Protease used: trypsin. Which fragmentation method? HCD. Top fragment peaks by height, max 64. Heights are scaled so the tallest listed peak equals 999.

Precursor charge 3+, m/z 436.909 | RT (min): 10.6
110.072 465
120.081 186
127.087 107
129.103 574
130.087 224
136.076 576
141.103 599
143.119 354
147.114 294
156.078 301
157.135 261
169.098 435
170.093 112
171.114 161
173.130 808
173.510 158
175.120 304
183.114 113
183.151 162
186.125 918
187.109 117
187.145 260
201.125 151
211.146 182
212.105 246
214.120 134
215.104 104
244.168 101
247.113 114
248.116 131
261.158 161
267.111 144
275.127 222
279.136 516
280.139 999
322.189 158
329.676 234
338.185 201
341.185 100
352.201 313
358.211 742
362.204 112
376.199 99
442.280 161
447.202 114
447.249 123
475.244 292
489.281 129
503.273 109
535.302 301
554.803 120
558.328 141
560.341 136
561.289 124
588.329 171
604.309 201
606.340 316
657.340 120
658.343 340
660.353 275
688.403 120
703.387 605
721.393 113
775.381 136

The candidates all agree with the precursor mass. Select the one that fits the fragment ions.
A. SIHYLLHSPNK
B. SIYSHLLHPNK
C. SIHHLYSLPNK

The answer is C, SIHHLYSLPNK.

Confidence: 99%
Fragment assignments: 173.130 a2; 358.211 y3; 703.387 y6-H2O; 136.076 Imm-Y; 129.103 y1-H2O; 110.072 Imm-H; 147.114 y1; 475.244 b4; 130.087 y1-NH3; 338.185 b3; 588.329 b5; 261.158 y2; 201.125 b2; 558.328 y5; 447.249 a4; 554.803 y9^2; 721.393 y6; 183.114 b2-H2O; 341.185 y3-NH3; 376.199 b6^2